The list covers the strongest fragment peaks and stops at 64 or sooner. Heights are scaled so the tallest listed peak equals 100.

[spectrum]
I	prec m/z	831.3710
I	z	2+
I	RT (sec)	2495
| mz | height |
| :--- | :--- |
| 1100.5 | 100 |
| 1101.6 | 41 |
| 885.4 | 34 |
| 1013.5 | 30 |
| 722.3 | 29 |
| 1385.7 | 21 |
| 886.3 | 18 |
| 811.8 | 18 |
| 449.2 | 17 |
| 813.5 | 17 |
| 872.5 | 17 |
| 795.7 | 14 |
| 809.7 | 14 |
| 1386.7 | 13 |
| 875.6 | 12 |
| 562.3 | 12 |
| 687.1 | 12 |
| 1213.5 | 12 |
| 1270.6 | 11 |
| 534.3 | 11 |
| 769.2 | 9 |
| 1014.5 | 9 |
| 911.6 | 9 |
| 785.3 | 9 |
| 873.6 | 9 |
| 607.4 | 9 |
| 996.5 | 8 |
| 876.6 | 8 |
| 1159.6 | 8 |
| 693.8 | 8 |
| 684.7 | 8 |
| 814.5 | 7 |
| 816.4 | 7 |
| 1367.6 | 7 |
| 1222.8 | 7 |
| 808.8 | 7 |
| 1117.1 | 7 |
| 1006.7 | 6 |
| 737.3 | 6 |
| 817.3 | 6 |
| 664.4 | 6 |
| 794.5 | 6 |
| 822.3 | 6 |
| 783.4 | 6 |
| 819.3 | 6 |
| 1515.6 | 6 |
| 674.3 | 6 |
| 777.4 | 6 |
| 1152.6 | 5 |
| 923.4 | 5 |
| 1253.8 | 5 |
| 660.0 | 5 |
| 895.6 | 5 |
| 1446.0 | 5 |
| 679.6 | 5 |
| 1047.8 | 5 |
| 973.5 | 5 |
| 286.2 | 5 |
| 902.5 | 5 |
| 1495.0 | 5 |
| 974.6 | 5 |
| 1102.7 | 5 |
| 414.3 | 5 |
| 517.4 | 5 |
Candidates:
* YLDGLSQYDMEEAK (99%)
Mods: none; Formula: C72H108N16O27S; Precursor mass error: -1.0 ppm; Backbone bonds with an ion: 9 of 13; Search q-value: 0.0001; Protein: Uncharacterized protein (Tb10.6k15.2510, Q38AG1); Protein positions: 239-252; Species: Trypanosoma brucei
Fragment annotation:
607.4	y5
722.3	y6
885.4	y7
1013.5	y8
1100.5	y9
1213.5	y10
1270.6	y11
1385.7	y12
449.2	b4
562.3	b5
777.4	b7
1515.6	b13
996.5	y8-NH3
1367.6	y12-H2O
923.4	b8-NH3
534.3	a5
822.3	precursor-H2O(2+)
886.3	y7 M+1
1014.5	y8 M+1
1101.6	y9 M+1
1386.7	y12 M+1

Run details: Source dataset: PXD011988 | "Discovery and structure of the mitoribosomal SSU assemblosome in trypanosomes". Species of origin: Trypanosoma brucei brucei TREU927. Proteins were proteolysed with trypsin. Spectrometer: LTQ Orbitrap Elite. Low-resolution MS/MS; allow 0.5 m/z on fragment masses.